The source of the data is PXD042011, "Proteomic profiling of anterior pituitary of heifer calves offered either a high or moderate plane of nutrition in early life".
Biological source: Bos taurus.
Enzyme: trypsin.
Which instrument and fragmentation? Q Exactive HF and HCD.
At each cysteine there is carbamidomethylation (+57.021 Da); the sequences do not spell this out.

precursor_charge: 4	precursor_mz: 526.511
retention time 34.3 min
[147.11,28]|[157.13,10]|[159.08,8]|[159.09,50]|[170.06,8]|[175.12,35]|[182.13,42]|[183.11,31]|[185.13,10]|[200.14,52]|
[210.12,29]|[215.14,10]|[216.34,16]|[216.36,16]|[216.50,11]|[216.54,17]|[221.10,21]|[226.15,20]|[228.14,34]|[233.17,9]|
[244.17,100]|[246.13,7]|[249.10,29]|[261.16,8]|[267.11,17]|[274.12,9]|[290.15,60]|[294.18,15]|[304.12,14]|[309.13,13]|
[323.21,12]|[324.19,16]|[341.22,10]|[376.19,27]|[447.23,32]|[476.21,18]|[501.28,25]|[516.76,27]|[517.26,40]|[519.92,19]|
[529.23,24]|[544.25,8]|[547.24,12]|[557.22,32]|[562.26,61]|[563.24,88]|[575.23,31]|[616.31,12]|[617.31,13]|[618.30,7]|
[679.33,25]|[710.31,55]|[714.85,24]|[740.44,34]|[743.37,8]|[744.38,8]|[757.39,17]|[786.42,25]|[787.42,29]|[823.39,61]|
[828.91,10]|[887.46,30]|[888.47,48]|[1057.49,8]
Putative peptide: WREEQTERLEALDANSR (confidence 90%)
Mods: none
Calculated monoisotopic mass: 2102.0141 Da
Bonds covered: 6 of 16
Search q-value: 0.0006
Protein: Clathrin light chain A (CLTA, P04973)
Residues: 108-124
Organism: Bos taurus
Precursor neutral mass: 2102.015 Da
Stretches of unproven order: W1-E10, N15-S16
Assignments:
159.09	imm W
175.12	y1
376.19	y3
447.23	y4
544.25	y5-18
562.26	y5
679.33	b10^2
714.85	b11^2
743.37	y13-17^2
828.91	b13^2
Probable co-eluting peptide: EHNGHITGIDWAPK (3+), giving y1 147.11, y2 244.17, b2 267.11, y4 501.28, b5 575.23, y5 616.31, y7 786.42, y8 887.46